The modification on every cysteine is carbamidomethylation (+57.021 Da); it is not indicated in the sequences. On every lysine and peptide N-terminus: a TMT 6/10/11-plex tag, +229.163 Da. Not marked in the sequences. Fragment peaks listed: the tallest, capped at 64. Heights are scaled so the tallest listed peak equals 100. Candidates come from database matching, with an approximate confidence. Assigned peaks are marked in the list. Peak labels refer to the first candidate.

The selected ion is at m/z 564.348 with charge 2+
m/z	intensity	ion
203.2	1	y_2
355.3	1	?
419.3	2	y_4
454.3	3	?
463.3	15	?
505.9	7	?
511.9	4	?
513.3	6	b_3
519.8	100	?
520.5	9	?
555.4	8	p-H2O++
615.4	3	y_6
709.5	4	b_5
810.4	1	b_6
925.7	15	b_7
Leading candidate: VALPVTDIA
How sure: confident
Modified residues: only the fixed ones
Chemical formula: C49[13C]4H91N10[15N]O15
Calculated mass: 1126.6801 Da
Share of listed intensity explained: 23%
Cleavages seen: 4 of 8
Source protein: Narbonolide/10-deoxymethynolide synthase PikA1 (PAPYR_8948, A0ABQ8U9J5)
Peptide ends: one end was not made by the enzyme
Order taken from the database: V1-L3, P4-V5, I8-A9

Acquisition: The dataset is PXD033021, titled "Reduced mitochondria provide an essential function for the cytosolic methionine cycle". Source organism: Paratrimastix pyriformis. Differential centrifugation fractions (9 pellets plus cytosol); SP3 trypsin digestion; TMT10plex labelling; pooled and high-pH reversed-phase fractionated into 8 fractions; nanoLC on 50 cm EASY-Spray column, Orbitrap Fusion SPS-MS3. Sample details: material: cells; tmt channels: differential centrifugation subcellular fractions (LOPIT). Proteins were digested with trypsin. Spectra from Orbitrap Fusion, fragmentation method CID. Fragment tolerance: 0.5 m/z.